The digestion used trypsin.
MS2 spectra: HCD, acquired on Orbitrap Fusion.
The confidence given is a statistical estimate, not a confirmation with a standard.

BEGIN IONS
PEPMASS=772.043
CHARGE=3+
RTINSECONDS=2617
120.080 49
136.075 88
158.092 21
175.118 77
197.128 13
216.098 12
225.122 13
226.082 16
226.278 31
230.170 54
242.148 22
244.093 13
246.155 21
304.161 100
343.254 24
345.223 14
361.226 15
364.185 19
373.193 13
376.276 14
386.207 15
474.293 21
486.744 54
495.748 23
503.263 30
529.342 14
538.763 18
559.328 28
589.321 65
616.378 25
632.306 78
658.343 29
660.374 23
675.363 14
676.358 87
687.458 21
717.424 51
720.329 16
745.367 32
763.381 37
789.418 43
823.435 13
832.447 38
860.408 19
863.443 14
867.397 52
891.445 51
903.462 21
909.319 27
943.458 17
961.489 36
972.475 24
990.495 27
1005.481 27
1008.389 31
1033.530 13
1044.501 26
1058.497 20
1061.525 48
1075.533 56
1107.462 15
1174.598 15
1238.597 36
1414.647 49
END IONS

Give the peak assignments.
136.075 (Imm-Y), 158.092 (y1-NH3), 175.118 (y1), 216.098 (int(SQ)), 226.082 (int(NE-H2O)), 230.170 (tag ion), 244.093 (int(NE)), 246.155 (y2), 343.254 (b1), 345.223 (y3), 474.293 (b2), 529.342 (y5), 589.321 (b3), 616.378 (y6), 658.343 (b4-H2O), 676.358 (b4), 717.424 (y7), 745.367 (b5-H2O), 763.381 (b5), 832.447 (y8), 863.443 (a6), 891.445 (b6), 961.489 (y9), 1005.481 (b7), 1058.497 (b8-H2O), 1075.533 (y10), 1238.597 (y11)

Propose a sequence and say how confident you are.
1. (tmt)-IMDSSQNAYNEDTSALVAR	confident, 99%

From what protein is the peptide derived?
DNA replication complex GINS protein PSF3 (GINS3, Q9BRX5), residues 149 to 167.

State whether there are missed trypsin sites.
Missed cleavages: none.